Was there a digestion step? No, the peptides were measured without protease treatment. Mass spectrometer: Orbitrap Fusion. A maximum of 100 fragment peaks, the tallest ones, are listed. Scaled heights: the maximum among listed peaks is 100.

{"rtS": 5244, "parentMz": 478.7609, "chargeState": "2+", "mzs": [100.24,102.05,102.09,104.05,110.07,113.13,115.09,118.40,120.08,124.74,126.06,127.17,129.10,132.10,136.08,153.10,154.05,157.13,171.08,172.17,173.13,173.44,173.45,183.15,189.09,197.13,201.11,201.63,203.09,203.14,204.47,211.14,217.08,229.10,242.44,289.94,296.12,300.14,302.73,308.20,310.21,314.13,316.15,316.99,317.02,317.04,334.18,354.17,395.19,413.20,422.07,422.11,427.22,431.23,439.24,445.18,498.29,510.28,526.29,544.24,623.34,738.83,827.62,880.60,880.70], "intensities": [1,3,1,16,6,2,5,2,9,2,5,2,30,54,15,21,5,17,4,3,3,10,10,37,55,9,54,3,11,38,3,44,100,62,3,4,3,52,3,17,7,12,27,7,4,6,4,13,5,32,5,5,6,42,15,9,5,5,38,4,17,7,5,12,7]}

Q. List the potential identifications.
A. SEVPLPMAI
Confidence: firm

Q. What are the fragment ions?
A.
* 102.05 = imm. E
* 104.05 = imm. M
* 132.10 = y1
* 183.15 = int(PL-CO)
* 189.09 = a2
* 197.13 = int(VP)
* 201.11 = int(PM-CO)
* 203.09 = int(MA)
* 203.14 = y2
* 211.14 = int(PL)
* 217.08 = b2
* 229.10 = int(PM)
* 300.14 = int(PMA)
* 308.20 = int(PLP)
* 310.21 = int(VPL)
* 316.15 = b3
* 334.18 = y3
* 395.19 = b4-H2O
* 413.20 = b4
* 431.23 = y4
* 439.24 = int(PLPM)
* 498.29 = a5
* 510.28 = int(PLPMA)
* 526.29 = b5
* 623.34 = b6

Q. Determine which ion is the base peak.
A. Peak m/z 217.08 -> b2: the first 2 residues (SE), charge 1+.

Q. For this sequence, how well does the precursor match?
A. m/z (calc) = 478.7597; error = +2.5 ppm.